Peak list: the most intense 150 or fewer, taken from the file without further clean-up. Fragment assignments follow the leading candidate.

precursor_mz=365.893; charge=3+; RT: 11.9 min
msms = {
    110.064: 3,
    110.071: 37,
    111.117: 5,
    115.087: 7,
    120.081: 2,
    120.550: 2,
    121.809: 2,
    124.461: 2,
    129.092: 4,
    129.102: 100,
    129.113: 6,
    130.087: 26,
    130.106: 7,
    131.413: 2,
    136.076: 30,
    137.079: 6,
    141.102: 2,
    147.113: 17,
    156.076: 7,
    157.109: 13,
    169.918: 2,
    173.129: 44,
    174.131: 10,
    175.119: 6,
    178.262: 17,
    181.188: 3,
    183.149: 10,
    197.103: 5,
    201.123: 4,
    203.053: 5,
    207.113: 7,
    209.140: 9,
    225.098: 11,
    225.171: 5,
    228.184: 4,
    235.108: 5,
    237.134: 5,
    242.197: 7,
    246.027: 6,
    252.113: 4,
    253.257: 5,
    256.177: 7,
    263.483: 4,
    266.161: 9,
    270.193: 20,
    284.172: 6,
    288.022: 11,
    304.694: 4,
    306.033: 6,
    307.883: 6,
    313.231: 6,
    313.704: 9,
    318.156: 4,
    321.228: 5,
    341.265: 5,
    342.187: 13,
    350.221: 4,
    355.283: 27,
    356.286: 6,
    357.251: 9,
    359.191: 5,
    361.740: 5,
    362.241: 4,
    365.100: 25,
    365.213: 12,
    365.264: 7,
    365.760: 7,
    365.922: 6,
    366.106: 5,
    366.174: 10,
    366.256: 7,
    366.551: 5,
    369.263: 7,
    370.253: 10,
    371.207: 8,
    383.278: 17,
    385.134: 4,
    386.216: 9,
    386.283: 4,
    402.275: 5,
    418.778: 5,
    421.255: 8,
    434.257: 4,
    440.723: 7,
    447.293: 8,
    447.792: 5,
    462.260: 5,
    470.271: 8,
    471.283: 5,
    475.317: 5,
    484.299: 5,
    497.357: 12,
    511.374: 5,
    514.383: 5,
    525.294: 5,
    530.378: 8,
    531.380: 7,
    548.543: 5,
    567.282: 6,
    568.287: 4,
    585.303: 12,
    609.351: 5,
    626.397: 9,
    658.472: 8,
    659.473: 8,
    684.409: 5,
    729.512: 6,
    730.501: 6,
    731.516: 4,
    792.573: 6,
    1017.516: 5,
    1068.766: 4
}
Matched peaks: [(147.113, "y1"), (284.172, "y2"), (371.207, "y3"), (470.271, "y4"), (585.303, "y5"), (270.193, "b2"), (383.278, "b3"), (511.374, "b4"), (626.397, "b5"), (313.704, "b5++"), (129.102, "y1-H2O"), (130.087, "y1-NH3"), (266.161, "y2-H2O"), (567.282, "y5-H2O"), (304.694, "b5-H2O++"), (129.113, "a1"), (242.197, "a2"), (355.283, "a3"), (110.071, "imm(H)"), (130.106, "y1-H2O 13C"), (356.286, "a3 13C"), (568.287, "y5-H2O 13C")]
Candidates:
1. RLLKDVSHK - 99%
Modified residues: none | Calculated mass: 1094.6560 Da | Cleavages seen: 7 of 8 | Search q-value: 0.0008 | Protein match: eEF1A lysine and N-terminal methyltransferase (METTL13, Q8N6R0) | Location: 428-436 | Taxon: Homo sapiens | Neutral mass: 1094.657 Da

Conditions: The sample material stems from Homo sapiens. Conditions of this sample: clinical group: acute myeloid leukemia; extract: HLA-bound peptides (immunoprecipitation). No protease digestion was performed before the peptides were measured. Fragmentation mode: HCD.